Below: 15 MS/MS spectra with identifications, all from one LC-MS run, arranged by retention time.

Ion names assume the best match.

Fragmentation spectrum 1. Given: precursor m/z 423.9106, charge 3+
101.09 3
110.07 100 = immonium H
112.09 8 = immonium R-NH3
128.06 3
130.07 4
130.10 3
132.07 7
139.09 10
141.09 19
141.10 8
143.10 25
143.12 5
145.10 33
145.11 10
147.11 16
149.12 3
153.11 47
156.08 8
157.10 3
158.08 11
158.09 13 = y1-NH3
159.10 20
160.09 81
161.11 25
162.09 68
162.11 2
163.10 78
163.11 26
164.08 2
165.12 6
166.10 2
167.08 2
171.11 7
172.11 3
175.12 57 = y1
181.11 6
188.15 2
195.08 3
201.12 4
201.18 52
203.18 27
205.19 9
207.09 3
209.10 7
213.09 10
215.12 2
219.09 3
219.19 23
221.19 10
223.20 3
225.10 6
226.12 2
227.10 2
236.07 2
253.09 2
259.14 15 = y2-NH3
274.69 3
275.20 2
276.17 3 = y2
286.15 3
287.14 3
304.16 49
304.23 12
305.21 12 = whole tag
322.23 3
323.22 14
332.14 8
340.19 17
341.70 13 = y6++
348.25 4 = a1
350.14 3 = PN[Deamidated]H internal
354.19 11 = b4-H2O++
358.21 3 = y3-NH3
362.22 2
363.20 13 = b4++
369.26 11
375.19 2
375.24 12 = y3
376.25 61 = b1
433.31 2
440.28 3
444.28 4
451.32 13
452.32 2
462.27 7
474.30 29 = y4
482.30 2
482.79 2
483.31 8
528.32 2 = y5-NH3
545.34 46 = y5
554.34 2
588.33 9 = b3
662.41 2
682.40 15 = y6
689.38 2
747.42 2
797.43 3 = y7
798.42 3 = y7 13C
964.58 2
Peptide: [iTRAQ8plex]-APN[Deamidated]HAVVTR
Confidence: 99%
Theoretical neutral mass: 1268.7144 Da
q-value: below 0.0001

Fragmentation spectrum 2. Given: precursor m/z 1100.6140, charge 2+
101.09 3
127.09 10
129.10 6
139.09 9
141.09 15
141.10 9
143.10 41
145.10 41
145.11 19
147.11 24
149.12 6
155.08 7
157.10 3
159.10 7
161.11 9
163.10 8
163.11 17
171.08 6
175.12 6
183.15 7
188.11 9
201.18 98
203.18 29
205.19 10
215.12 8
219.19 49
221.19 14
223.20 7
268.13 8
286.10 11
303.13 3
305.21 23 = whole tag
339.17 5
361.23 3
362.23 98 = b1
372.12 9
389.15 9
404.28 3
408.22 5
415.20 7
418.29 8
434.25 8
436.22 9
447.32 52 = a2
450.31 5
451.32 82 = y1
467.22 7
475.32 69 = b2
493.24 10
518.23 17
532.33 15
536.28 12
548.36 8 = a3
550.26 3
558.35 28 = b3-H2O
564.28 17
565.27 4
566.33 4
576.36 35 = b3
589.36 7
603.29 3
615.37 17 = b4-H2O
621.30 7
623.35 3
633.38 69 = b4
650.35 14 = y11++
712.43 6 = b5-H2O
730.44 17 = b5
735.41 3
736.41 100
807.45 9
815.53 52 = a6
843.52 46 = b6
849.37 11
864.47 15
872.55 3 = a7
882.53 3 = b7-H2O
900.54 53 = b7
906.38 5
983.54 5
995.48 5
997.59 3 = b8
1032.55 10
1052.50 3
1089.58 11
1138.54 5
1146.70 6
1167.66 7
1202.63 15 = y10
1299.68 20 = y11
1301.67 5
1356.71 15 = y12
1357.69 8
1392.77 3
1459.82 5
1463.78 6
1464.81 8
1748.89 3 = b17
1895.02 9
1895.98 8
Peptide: [iTRAQ8plex]-GLTGPIGPPGPAGAN[Deamidated]GEK[iTRAQ8plex] at M+1
Confidence: 90%
Theoretical neutral mass: 2198.2157 Da

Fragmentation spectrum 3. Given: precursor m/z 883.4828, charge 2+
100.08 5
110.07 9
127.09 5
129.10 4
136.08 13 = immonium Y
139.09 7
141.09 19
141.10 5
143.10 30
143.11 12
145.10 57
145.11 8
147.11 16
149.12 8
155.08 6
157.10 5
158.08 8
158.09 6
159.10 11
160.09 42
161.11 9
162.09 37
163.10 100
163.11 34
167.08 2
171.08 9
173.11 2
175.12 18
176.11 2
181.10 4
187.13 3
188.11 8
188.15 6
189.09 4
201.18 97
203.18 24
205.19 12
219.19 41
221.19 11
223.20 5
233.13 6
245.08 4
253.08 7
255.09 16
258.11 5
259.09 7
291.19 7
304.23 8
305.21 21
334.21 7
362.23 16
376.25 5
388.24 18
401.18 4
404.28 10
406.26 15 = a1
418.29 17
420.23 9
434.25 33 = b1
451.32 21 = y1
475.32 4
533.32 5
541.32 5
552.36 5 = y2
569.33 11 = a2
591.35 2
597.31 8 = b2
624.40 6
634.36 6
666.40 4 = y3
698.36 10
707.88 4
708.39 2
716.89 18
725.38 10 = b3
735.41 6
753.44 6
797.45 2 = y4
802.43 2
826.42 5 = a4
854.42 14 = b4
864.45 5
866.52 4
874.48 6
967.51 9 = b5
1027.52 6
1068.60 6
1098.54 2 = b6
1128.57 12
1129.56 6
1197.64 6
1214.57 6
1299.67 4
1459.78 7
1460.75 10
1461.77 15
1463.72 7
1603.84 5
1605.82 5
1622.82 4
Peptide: [iTRAQ8plex]-EYQELMNTK[iTRAQ8plex] at M+2
Confidence: 90%
Theoretical neutral mass: 1762.9385 Da
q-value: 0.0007

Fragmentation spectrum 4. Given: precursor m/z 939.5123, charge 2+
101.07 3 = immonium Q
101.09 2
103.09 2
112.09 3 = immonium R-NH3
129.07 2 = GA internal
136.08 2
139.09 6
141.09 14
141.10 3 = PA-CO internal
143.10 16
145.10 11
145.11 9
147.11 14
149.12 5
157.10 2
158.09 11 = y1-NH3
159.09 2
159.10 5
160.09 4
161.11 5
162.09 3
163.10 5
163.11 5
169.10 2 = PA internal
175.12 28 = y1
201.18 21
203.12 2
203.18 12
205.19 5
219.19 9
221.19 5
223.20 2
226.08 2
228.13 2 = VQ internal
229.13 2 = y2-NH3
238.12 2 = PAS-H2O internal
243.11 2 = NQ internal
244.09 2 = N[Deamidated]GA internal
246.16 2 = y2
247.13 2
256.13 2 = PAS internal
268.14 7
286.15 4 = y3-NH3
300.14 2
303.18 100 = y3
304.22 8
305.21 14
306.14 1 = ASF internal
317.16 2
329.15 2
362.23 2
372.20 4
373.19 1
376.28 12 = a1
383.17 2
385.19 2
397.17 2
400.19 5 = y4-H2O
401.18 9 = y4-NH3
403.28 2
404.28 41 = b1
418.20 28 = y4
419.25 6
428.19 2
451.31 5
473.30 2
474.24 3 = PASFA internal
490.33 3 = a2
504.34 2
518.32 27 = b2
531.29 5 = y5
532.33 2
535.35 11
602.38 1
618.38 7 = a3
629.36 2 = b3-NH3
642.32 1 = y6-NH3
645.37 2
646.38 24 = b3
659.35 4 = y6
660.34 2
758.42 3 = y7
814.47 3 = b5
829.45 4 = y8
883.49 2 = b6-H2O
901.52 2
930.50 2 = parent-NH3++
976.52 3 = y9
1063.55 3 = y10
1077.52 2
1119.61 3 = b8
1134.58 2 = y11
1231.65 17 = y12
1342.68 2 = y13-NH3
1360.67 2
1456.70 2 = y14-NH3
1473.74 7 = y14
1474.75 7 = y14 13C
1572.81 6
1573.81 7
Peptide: [iTRAQ8plex]-VNQPASFAVQLN[Deamidated]GAR at M+1
Confidence: 90%
Theoretical neutral mass: 1876.0110 Da

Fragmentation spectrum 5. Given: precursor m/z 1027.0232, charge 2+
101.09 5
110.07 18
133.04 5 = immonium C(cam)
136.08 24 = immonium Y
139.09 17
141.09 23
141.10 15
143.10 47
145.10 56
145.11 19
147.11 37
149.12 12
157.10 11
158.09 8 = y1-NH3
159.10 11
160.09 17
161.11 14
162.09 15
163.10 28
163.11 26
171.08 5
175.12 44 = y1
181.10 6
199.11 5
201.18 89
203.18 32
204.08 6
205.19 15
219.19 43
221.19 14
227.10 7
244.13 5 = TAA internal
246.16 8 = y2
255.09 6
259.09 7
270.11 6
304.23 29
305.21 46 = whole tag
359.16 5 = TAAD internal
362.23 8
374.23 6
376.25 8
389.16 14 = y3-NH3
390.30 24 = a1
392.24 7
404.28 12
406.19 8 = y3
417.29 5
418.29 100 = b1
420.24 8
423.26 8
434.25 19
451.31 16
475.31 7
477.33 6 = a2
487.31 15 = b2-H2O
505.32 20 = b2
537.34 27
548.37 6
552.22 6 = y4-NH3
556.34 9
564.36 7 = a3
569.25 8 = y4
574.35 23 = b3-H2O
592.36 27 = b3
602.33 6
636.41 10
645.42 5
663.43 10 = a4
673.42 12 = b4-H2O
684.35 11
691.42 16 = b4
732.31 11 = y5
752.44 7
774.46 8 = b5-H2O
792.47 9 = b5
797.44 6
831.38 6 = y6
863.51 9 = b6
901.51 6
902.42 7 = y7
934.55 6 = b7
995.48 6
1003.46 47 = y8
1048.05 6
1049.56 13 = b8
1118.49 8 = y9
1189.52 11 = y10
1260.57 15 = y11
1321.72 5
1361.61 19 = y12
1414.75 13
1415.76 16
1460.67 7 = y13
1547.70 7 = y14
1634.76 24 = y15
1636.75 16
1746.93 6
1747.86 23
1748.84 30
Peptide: [iTRAQ8plex]-LSSVTAADTAVYYC[Carbamidomethyl]AR at M+1
Confidence: 99%
Theoretical neutral mass: 2051.0300 Da
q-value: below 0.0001

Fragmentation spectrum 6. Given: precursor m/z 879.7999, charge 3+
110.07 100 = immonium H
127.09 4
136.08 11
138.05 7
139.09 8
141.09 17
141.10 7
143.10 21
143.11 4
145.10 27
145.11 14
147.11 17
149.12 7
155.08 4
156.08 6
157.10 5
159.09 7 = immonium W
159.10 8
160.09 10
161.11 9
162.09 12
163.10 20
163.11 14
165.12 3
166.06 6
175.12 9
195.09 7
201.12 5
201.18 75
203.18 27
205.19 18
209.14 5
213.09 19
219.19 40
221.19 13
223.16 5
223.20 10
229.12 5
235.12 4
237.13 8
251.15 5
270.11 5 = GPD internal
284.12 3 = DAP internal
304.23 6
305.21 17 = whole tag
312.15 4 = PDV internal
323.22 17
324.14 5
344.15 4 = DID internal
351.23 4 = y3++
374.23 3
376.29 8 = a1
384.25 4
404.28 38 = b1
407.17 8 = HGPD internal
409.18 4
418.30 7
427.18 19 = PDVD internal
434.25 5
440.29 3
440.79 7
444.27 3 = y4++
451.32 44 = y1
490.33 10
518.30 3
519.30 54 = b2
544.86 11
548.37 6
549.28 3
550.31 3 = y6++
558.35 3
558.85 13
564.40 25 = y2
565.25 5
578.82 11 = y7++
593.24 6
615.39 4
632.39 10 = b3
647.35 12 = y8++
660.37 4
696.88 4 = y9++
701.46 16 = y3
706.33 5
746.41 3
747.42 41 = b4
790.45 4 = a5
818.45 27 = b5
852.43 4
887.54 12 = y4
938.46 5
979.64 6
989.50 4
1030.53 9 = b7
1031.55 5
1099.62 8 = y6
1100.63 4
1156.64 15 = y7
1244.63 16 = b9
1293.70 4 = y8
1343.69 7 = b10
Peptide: [iTRAQ8plex]-VDIDAPDVDVHGPDWHLK[iTRAQ8plex] at M+1
Confidence: 99%
Theoretical neutral mass: 2635.3856 Da
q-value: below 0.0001

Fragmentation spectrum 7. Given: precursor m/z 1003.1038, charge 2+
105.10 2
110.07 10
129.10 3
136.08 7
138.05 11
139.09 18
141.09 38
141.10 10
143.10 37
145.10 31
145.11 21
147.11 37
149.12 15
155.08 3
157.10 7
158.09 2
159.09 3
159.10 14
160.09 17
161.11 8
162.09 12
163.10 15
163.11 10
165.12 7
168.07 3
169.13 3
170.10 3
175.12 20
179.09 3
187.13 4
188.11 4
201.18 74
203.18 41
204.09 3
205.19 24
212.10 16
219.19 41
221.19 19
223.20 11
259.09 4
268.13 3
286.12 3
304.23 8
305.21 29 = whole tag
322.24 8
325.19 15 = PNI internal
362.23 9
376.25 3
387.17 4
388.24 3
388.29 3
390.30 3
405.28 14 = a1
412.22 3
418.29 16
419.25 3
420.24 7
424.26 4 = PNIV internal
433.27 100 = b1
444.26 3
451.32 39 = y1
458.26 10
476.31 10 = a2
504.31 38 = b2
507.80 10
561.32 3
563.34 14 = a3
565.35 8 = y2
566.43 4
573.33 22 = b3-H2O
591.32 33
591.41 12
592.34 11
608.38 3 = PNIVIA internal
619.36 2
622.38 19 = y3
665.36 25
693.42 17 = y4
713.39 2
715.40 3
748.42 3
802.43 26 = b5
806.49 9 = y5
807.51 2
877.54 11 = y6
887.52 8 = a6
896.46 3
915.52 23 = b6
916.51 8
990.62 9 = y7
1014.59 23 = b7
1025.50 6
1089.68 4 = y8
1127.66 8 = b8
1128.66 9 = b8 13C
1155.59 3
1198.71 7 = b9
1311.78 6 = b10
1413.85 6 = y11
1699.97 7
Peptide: [iTRAQ8plex]-QASPNIVIALAGNK[iTRAQ8plex] at M+1
Confidence: 99%
Theoretical neutral mass: 2003.1989 Da
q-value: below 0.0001

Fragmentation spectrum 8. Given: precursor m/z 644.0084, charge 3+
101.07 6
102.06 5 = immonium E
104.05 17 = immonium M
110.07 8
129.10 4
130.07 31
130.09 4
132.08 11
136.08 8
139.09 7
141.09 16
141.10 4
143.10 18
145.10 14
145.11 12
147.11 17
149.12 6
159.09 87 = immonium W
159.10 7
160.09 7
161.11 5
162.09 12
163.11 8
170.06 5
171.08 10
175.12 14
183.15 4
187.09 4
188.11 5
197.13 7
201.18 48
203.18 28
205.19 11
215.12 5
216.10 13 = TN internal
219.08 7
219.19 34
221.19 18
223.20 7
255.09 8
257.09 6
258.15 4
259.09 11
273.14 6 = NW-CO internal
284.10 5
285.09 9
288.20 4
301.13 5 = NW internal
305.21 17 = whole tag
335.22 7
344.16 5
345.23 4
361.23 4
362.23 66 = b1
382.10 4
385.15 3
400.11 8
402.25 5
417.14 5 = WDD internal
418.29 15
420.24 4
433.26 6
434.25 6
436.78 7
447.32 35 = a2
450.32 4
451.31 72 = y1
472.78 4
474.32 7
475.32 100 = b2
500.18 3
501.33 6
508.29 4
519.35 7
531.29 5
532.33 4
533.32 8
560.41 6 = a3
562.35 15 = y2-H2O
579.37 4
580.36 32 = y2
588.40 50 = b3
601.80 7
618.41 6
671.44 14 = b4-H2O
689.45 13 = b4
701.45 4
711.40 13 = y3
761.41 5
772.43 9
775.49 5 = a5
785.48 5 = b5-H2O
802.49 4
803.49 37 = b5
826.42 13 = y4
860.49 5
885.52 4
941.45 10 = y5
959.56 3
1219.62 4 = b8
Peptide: [iTRAQ8plex]-GIITNWDDMEK[iTRAQ8plex]
Confidence: 99%
Theoretical neutral mass: 1929.0127 Da
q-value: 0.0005

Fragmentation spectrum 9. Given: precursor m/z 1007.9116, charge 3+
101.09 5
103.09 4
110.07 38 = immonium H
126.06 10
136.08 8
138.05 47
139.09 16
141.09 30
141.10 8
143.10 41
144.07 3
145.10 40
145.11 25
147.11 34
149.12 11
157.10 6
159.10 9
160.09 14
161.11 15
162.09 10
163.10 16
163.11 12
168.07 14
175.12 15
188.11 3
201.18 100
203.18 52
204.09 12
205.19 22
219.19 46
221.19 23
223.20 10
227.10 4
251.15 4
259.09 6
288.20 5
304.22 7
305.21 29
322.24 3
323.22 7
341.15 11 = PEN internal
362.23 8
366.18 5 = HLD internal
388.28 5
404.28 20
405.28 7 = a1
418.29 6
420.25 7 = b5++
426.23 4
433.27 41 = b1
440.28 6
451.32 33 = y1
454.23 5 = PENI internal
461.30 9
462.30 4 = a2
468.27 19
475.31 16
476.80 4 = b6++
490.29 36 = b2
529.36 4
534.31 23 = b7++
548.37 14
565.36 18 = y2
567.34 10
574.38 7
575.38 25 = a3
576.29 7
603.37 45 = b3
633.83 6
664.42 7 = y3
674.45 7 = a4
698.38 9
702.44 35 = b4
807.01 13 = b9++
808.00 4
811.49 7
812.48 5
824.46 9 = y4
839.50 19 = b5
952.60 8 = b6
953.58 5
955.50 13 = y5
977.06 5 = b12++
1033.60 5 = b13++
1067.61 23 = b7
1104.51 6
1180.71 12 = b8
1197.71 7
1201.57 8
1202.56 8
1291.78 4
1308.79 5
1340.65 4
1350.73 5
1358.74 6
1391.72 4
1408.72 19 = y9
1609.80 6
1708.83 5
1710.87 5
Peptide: [iTRAQ8plex]-QGIVHLDLK[iTRAQ8plex]PENIMC[Carbamidomethyl]VNK[iTRAQ8plex] at M+1
Confidence: 99%
Theoretical neutral mass: 3019.7079 Da
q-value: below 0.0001

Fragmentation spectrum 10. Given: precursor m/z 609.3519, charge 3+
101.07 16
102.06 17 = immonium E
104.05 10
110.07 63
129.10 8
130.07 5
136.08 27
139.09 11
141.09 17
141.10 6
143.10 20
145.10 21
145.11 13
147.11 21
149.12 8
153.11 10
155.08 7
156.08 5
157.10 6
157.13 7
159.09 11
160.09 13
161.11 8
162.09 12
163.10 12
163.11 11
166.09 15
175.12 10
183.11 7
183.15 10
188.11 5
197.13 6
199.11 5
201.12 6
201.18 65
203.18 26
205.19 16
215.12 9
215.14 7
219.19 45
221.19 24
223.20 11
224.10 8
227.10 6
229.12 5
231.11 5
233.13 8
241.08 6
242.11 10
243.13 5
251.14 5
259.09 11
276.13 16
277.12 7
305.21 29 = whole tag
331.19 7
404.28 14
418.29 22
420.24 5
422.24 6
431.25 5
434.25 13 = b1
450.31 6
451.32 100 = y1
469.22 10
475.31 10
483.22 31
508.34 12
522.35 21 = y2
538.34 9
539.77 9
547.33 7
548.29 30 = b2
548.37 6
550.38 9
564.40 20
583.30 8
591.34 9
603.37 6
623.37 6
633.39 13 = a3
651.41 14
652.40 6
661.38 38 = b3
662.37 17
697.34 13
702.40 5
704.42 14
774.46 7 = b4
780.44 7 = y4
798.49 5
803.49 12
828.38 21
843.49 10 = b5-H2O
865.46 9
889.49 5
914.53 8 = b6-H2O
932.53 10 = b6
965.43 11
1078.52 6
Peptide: [iTRAQ8plex]-ENLISALEEAK[iTRAQ8plex] at M+1
Confidence: 99%
Theoretical neutral mass: 1824.0454 Da
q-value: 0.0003

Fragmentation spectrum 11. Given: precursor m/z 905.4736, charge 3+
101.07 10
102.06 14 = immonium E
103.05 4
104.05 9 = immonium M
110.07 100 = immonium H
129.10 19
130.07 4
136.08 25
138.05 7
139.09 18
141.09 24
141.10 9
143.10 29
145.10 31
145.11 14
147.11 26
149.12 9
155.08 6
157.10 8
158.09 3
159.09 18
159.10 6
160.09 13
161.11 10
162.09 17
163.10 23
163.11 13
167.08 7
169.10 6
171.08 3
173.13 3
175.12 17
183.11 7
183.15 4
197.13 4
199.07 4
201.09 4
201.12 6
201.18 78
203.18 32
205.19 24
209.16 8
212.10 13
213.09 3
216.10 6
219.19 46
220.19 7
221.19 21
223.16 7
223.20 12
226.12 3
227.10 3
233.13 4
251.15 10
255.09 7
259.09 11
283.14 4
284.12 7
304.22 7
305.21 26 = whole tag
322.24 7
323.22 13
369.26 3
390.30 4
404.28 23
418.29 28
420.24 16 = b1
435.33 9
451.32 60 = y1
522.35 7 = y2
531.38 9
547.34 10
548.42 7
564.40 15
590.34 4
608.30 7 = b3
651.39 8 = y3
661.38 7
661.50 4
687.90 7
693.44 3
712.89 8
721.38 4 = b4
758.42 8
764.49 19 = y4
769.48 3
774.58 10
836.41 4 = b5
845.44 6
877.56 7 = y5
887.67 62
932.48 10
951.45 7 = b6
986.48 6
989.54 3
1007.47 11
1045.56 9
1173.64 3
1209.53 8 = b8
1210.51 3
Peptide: [iTRAQ8plex]-DGMLDDEEFALASHLIEAK[iTRAQ8plex] at M+2
Confidence: 95%
Theoretical neutral mass: 2711.3938 Da
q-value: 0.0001

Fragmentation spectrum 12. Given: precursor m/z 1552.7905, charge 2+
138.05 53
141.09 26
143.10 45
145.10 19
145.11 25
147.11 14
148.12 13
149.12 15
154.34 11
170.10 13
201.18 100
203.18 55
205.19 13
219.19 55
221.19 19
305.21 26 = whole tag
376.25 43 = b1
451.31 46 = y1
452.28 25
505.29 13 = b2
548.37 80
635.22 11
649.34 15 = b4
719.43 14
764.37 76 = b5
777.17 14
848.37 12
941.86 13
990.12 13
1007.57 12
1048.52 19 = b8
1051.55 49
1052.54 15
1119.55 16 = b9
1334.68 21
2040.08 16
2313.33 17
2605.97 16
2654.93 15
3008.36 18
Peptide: [iTRAQ8plex]-AEGSDVANAVLDGADC[Carbamidomethyl]IMLSGETAK[iTRAQ8plex] at M+2
Confidence: 85%
Theoretical neutral mass: 3101.5470 Da
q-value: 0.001

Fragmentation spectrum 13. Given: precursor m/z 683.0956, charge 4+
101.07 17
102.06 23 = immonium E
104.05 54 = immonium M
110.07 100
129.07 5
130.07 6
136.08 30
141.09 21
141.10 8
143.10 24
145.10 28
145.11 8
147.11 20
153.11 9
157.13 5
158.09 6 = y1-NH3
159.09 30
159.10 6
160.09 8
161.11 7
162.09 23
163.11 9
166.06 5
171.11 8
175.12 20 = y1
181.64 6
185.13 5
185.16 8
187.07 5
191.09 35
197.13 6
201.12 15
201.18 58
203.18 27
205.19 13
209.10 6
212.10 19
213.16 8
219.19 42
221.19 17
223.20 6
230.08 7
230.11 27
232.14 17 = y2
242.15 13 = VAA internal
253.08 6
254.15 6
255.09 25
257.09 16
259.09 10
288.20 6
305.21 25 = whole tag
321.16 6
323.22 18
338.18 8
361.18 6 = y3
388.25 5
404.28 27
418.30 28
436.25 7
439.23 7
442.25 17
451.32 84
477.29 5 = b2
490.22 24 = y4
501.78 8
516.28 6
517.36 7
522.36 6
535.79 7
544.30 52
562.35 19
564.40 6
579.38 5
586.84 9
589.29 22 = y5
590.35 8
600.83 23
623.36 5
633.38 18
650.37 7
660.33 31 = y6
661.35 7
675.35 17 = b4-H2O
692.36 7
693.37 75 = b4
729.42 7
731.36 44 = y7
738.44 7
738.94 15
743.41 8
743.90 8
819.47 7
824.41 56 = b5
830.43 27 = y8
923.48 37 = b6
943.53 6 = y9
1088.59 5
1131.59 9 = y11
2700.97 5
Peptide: [iTRAQ8plex]-TASEMVLADDNFSTIVAAVEEGR
Confidence: 99%
Theoretical neutral mass: 2728.3532 Da
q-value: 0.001

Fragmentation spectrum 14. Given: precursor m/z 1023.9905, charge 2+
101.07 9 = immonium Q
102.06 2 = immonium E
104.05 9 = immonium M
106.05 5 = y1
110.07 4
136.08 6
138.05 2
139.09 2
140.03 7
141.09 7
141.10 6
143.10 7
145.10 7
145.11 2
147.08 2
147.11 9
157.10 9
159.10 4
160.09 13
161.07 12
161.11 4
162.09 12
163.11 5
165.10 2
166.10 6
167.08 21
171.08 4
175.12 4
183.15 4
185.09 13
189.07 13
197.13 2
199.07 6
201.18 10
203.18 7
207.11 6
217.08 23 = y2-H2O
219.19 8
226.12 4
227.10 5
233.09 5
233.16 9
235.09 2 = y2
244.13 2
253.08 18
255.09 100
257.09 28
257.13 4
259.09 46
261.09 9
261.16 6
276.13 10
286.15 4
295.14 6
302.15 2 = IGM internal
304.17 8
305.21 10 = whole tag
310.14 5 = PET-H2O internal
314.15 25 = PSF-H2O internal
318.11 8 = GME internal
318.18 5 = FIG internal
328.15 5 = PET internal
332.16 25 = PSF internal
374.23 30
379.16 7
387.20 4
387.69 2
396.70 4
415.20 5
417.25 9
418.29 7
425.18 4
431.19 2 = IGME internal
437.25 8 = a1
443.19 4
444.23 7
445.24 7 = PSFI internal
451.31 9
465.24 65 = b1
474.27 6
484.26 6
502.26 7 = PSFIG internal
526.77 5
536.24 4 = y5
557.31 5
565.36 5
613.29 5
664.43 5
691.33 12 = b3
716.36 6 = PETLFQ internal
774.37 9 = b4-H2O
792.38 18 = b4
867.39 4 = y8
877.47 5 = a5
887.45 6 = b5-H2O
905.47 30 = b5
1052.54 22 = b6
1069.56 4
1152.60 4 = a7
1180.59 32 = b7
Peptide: [iTRAQ8plex]-C[Carbamidomethyl]PETLFQPSFIGMES
Confidence: 99%
Theoretical neutral mass: 2045.9745 Da
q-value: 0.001

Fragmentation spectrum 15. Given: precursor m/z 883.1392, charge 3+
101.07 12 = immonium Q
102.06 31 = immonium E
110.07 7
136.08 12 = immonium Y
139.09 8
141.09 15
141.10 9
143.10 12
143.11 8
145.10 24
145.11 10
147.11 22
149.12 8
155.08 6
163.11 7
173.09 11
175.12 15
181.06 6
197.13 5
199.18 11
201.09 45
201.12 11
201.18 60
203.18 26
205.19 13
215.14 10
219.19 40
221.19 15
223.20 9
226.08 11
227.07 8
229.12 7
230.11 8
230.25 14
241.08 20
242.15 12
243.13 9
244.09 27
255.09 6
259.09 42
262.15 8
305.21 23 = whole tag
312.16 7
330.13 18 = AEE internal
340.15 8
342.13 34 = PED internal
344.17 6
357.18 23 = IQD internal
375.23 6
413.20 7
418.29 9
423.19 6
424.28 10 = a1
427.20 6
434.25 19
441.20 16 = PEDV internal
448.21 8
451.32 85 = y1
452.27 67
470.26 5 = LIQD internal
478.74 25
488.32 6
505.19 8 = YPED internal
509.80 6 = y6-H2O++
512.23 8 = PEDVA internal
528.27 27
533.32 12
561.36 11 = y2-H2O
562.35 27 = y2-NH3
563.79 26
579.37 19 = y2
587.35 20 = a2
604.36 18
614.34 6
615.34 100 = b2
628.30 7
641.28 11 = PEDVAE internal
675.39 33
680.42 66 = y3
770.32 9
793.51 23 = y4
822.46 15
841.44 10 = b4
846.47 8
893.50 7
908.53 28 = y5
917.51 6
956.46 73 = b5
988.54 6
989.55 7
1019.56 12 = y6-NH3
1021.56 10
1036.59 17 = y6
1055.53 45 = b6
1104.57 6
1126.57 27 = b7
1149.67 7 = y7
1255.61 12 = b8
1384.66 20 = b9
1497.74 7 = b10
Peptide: [iTRAQ8plex]-FYPEDVAEELIQDITQK[iTRAQ8plex] at M+1
Confidence: 99%
Theoretical neutral mass: 2645.4050 Da
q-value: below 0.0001

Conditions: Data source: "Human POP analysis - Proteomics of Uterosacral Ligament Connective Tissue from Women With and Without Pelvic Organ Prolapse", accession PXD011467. Species of origin: Homo sapiens. The sample: material: uterosacral ligament connective tissue. Digestion enzyme: trypsin. The instrument in this experiment was Q Exactive.